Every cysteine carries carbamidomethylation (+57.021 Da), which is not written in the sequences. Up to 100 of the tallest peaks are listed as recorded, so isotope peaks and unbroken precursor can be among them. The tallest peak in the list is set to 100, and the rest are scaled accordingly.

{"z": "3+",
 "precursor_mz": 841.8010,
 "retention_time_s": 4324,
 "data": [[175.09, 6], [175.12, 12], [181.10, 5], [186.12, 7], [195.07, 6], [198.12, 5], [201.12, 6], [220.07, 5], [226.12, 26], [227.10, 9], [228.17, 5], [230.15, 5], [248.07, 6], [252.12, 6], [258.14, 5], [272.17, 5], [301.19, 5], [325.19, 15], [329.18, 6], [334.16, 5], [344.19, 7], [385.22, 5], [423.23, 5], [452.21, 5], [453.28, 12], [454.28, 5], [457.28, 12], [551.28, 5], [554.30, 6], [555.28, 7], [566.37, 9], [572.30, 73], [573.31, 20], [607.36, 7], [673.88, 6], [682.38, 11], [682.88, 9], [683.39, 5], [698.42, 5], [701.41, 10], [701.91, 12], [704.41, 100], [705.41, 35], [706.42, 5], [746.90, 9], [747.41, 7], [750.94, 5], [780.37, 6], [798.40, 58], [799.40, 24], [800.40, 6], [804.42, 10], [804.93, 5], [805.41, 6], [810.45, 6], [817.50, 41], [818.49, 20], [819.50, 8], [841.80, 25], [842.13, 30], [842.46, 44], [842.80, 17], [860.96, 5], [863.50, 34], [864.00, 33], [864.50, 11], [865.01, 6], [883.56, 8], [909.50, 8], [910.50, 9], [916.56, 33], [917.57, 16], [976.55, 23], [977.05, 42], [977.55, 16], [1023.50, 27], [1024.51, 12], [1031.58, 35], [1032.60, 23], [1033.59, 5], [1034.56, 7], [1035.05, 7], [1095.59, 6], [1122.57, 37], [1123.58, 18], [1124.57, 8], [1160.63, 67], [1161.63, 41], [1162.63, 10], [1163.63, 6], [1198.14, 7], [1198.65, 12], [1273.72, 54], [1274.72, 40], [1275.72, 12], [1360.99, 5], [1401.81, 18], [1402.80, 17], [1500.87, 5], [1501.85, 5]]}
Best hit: KGSALDPEPQVKLEDVLPLAFTR (prob. 0.99)
Modified residues: none | Molecular formula: C114H187N29O35 | Calculated mass: 2522.3744 Da | Precursor mass error: +2.7 ppm | Matched intensity: 86% | Cleavages seen: 17 of 22 | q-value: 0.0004 | Order not fixed by the main ion series: S3-A4, P7-E8, P9-Q10, L19-A20, F21-T22
Ions assigned:
| m/z | ion |
|---|---|
| 175.12 | y1+ |
| 186.12 | b2+ |
| 198.12 | int(PQ-CO) |
| 226.12 | int(PQ) |
| 227.10 | int(PE) |
| 228.17 | int(VK) |
| 325.19 | int(PQV) |
| 329.18 | int(GSAL) |
| 344.19 | b4+ |
| 423.23 | y3+ |
| 452.21 | int(PEPQ) |
| 453.28 | int(PQVK) |
| 454.28 | int(PQVK) M+1 |
| 457.28 | b5+ |
| 551.28 | int(PEPQV) |
| 554.30 | b6-H2O+ |
| 555.28 | b6-NH3+ |
| 572.30 | b6+ |
| 573.31 | b6+ M+1 |
| 607.36 | y5+ |
| 673.88 | b13-NH3++ |
| 682.38 | b13++ |
| 682.88 | b13++ M+1 |
| 683.39 | b13++ M+2 |
| 701.41 | y12++ |
| 701.91 | y12++ M+1 |
| 704.41 | y6+ |
| 705.41 | y6+ M+1 |
| 706.42 | y6+ M+2 |
| 746.90 | b14++ |
| 747.41 | b14++ M+1 |
| 750.94 | y13++ |
| 780.37 | b8-H2O+ |
| 798.40 | b8+ |
| 799.40 | b8+ M+1 |
| 800.40 | b8+ M+2 |
| 804.42 | b15++ |
| 817.50 | y7+ |
| 841.80 | parent+++ |
| 842.13 | parent+++ M+1 |
| 842.46 | parent+++ M+2 |
| 842.80 | parent+++ M+3 |
| 863.50 | y15++ |
| 864.00 | y15++ M+1 |
| 864.50 | y15++ M+2 |
| 865.01 | y15++ M+3 |
| 910.50 | b17++ |
| 916.56 | y8+ |
| 917.57 | y8+ M+1 |
| 976.55 | y17++ |
| 977.05 | y17++ M+1 |
| 977.55 | y17++ M+2 |
| 1023.50 | b10+ |
| 1024.51 | b10+ M+1 |
| 1031.58 | y9+ |
| 1122.57 | b11+ |
| 1123.58 | b11+ M+1 |
| 1124.57 | b11+ M+2 |
| 1160.63 | y10+ |
| 1161.63 | y10+ M+1 |
| 1162.63 | y10+ M+2 |
| 1163.63 | y10+ M+3 |
| 1198.14 | y22++ |
| 1273.72 | y11+ |
| 1274.72 | y11+ M+1 |
| 1275.72 | y11+ M+2 |
| 1401.81 | y12+ |
| 1402.80 | y12+ M+1 |
| 1500.87 | y13+ |

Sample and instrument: The sample was prepared from Mus musculus. Forebrain lysate co-immunoprecipitated with Ythdf2 antibody or IgG on Protein A/G Dynabeads; SDS-PAGE, in-gel reduction, alkylation and trypsin/Lys-C digestion; C18 cleanup; nanoLC (PepMap C18, 50 cm) on a Q Exactive Plus. Recorded for this sample: strain: C57BL/6; material: forebrain; time: postnatal day 0; genotype: Mettl14 conditional knockout (Nestin-Cre); treatment: Ythdf2 antibody pull-down; extract: co-immunoprecipitation, in-gel digest. Digested with trypsin. The fragmentation method was HCD, and the measurements were made on Q Exactive Plus.